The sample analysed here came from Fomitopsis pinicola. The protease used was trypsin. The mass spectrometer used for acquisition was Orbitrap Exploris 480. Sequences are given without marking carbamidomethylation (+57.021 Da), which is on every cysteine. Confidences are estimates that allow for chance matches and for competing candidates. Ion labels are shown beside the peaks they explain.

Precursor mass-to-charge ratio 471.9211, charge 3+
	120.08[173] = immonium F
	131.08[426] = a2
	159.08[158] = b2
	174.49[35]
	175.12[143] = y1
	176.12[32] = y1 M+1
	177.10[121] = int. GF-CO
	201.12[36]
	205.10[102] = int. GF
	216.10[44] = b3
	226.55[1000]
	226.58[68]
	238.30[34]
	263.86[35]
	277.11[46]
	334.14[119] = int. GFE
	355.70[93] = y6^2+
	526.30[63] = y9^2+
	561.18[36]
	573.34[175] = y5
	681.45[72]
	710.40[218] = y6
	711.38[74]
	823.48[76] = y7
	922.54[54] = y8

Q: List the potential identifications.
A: SAGFEVIHGILDR
Confidence in the match: 99%